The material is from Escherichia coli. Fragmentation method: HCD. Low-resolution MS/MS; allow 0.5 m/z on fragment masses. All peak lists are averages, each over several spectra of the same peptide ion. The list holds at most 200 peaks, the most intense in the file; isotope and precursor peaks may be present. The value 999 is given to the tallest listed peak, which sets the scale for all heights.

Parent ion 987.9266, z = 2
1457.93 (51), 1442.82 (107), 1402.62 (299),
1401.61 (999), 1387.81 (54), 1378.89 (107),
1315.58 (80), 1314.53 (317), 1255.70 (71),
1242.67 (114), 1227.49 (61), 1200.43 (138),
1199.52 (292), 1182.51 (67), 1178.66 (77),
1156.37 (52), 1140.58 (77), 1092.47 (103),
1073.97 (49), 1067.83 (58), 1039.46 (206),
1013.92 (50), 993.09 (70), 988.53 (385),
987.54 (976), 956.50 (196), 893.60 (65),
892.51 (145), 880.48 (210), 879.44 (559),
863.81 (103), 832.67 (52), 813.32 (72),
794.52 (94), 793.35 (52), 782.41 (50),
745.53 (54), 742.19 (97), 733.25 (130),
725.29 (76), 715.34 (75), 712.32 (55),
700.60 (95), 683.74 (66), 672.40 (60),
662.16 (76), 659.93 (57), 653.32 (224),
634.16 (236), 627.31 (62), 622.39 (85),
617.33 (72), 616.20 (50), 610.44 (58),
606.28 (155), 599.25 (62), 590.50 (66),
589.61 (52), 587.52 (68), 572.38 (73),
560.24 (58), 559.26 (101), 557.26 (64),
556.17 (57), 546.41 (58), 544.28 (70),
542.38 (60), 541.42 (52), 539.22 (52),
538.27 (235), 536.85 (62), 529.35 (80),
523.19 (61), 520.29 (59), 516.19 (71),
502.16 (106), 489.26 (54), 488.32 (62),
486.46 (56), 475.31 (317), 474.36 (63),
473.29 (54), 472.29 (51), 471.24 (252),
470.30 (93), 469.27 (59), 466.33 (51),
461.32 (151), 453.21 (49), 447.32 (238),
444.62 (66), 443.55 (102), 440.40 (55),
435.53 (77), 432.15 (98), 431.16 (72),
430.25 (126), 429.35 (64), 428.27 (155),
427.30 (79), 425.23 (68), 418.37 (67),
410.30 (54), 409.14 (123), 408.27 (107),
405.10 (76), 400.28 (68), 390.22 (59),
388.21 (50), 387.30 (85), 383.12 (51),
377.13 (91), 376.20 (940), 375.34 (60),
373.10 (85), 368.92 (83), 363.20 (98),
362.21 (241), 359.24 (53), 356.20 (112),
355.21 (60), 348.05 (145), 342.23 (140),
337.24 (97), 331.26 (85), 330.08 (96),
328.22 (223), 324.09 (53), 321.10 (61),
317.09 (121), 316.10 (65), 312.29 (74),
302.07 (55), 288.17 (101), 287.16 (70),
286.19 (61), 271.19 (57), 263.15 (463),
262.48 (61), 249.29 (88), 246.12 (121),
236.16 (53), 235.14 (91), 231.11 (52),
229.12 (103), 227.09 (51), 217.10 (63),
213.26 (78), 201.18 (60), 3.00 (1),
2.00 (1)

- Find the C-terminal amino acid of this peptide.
  Lysine, written K.

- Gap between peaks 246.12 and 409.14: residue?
  The step is 163.02; tyrosine (Y) has residue mass 163.06 and matches it.

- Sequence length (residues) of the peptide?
  Residue count: 16.

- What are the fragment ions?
  246.12 y2+, 409.14 y3+, 538.27 y4+, 653.32 y5+, 782.41 y6+, 879.44 y7+, 1039.46 y8+, 1199.52 y9+, 1314.53 y10+, 1401.61 y11+, 263.15 b2+, 376.20 b3+, 475.31 b4+, 1182.51 y9-NH3+, 235.14 a2+, 447.32 a4+, 546.41 a5+, 377.13 b3+ isotope, 539.22 y4+ isotope, 880.48 y7+ isotope, 1200.43 y9+ isotope, 1315.58 y10+ isotope, 1402.62 y11+ isotope

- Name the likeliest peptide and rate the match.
  FDIVVSDC[Carbamidomethyl]C[Carbamidomethyl]PEDEYVK, probability 0.99

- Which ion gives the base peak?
  That's y11+ at m/z 1401.61, in other words the last 11 residues (SDCCPEDEYVK), charge 1+.

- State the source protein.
  Deoxyribose operon repressor (deoR, P0ACK5), residues 226 to 241.

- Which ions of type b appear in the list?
  b2, b3 and b4.